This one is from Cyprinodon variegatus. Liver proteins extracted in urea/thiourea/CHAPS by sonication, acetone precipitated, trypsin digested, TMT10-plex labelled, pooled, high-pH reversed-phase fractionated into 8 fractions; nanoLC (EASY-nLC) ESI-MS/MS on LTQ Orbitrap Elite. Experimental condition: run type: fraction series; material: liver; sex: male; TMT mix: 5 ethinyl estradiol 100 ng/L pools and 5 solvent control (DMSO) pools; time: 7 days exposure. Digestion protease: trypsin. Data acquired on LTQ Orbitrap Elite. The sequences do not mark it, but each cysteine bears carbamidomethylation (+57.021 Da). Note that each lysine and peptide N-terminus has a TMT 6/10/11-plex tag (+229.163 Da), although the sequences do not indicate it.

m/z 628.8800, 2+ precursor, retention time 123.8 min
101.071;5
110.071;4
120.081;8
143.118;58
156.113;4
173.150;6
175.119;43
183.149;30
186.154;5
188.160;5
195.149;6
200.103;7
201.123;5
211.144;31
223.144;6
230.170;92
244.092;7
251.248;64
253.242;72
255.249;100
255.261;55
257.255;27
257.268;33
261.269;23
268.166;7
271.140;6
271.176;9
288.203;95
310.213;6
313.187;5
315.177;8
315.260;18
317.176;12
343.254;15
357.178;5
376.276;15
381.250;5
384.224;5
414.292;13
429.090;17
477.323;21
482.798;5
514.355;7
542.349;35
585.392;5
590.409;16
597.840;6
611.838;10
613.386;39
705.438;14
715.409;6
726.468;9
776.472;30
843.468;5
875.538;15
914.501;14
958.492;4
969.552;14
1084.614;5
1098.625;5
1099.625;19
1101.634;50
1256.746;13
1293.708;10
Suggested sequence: LAQALQDLR
Est. probability: 99%
Error: +0.3 ppm; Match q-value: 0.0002; Protein match: Lamin B2 (A0A3Q2CXX1); Position in protein: 241-249; Species: Cyprinodon variegatus; Neutral mass: 1255.745 Da; Residues whose order the peaks leave open: Q6-D7
Interpreted peaks: 175.119 is y1, 288.203 is y2, 715.409 is y6, 843.468 is y7, 914.501 is y8, 343.254 is b1, 414.292 is b2, 542.349 is b3, 613.386 is b4, 726.468 is b5, 969.552 is b7, 271.176 is y2-NH3, 315.260 is a1, 514.355 is a3, 585.392 is a4, 1256.746 is precursor, 271.140 is int. AQA, 313.187 is int. QAL, 357.178 is int. LQD, 384.224 is int. AQAL, 101.071 is imm(Q), 230.170 is intact tag